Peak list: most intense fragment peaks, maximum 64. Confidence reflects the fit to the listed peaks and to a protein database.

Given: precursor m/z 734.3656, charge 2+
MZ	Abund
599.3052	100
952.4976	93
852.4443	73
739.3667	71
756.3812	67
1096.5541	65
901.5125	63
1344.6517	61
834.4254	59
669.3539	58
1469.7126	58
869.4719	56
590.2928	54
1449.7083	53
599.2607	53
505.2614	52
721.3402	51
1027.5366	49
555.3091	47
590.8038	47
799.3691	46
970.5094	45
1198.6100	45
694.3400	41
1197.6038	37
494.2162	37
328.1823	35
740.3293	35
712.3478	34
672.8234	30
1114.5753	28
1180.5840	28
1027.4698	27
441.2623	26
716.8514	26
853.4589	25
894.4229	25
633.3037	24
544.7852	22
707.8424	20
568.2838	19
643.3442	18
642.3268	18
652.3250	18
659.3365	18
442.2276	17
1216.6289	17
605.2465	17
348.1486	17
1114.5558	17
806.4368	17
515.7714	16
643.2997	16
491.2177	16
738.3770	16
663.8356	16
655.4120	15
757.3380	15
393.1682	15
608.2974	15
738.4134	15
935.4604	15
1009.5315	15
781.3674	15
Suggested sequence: IDVLNNSLTGSTFS
Reliability: confident
Alternative assignments: none close
PTMs: none
Elemental formula: C63H102N16O24
Calculated mass: 1466.7253 Da
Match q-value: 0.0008
Neutral mass: 1466.717 Da
Residues whose order the peaks leave open: I1-V3, T12-S14
Assigned peaks:
| m/z | ion |
|---|---|
| 599.26 | y6 |
| 712.35 | y7 |
| 799.37 | y8 |
| 1027.47 | y10 |
| 328.18 | b3 |
| 441.26 | b4 |
| 555.31 | b5 |
| 669.35 | b6 |
| 756.38 | b7 |
| 869.47 | b8 |
| 970.51 | b9 |
| 1027.54 | b10 |
| 1114.58 | b11 |
| 694.34 | y7-H2O |
| 781.37 | y8-H2O |
| 652.33 | b6-NH3 |
| 738.38 | b7-H2O |
| 739.37 | b7-NH3 |
| 852.44 | b8-NH3 |
| 952.50 | b9-H2O |
| 1009.53 | b10-H2O |
| 1096.55 | b11-H2O |
| 1197.60 | b12-H2O |
| 1198.61 | b12-NH3 |
| 1344.65 | b13-H2O |
| 442.23 | internal DVLN |

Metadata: The protein sample was treated with trypsin for digestion. The instrument was timsTOF Pro, and the fragmentation method was CID.